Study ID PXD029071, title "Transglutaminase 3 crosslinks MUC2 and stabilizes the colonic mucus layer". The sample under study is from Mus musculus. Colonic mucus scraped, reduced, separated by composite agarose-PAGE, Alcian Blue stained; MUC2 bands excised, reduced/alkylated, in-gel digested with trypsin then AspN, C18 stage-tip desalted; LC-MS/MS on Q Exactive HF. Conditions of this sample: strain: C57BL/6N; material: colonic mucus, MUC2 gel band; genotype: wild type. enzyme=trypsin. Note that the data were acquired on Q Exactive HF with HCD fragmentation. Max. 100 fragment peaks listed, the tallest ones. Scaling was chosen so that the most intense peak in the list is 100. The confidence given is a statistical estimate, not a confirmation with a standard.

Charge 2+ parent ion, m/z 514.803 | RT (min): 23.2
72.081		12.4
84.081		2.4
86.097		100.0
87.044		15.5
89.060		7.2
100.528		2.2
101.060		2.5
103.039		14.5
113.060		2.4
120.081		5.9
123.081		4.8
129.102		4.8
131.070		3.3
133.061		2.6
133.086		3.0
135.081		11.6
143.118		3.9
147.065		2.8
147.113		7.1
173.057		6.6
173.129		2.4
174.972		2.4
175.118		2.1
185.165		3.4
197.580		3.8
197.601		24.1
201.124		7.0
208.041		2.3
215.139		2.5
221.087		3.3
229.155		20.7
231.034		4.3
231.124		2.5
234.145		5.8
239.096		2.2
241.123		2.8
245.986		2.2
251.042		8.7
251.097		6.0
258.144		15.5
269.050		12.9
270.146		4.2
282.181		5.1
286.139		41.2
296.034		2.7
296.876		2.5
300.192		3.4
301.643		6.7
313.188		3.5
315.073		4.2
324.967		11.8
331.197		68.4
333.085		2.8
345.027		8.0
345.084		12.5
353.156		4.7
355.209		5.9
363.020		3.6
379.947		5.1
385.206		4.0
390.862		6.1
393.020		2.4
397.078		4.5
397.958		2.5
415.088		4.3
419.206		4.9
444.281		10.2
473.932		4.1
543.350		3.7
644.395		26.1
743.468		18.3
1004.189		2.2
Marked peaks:
86.097,imm(L/I)
331.197,y3
286.139,b3
644.395,y6
743.468,y7
258.144,a3
72.081,imm(V)
444.281,y4
147.113,y1
201.124,int(VT)
173.057,b2
234.145,y2
282.181,int(VTV-H2O)
129.102,y1-H2O
385.206,b4
543.350,y5
313.188,y3-H2O
300.192,int(VTV)
84.081,imm(K-NH3)
173.129,int(VT-CO)
Top candidate: DGLVTVIPSK
Confidence: high
PTMs: none | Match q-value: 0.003 | From protein: Mucin-2 (Fcgbp, E9Q9C6) | Location: 2478-2487 | Measured neutral mass: 1027.591 Da